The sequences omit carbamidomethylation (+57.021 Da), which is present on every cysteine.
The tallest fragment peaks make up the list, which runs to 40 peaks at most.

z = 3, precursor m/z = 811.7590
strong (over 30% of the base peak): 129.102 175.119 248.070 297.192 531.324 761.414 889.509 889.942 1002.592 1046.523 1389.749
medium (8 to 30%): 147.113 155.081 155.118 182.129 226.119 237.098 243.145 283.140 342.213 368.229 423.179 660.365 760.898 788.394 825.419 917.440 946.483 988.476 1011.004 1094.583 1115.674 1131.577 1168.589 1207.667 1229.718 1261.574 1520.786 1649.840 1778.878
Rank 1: [+43.0058]-KAVAEIEEMCNILKTEGVTVR (0.99)
Chemical formula: C102H177N29O35S2 | Explained intensity: 61% | Bond coverage: 17 of 20 | Protein: Glycine amidinotransferase, mitochondrial (GATM, P50440) | Residues: 122-142 | Residues whose order the peaks leave open: G17-V20
What each peak is: y9 at 1002.592, y7 at 761.414, y8 at 889.509, y18^2 at 1046.523, y15^2 at 889.942, y12 at 1389.749, y1 at 175.119, y5 at 531.324, y17^2 at 1011.004, y16^2 at 946.483, y6 at 660.365, y11 at 1229.718, b2 at 243.145, y20^2 at 1131.577, y13 at 1520.786, y14^2 at 825.419, y15 at 1778.878, b3 at 342.213, y13^2 at 760.898, y10 at 1115.674, y14 at 1649.840, b2-17 at 226.119

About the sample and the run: The sample originates from Homo sapiens. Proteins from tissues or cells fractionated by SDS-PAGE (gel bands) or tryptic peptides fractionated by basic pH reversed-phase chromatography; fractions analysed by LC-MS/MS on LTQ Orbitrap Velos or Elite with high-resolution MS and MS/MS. Experimental condition: clinical group: histologically normal; time: fetal; material: testis; extract: basic reversed-phase peptide fractionation; method: basic reversed-phase fractionation, LTQ Orbitrap Elite; fraction: 11. Proteins were subjected to digestion with trypsin. The technique used to fragment the peptides was HCD.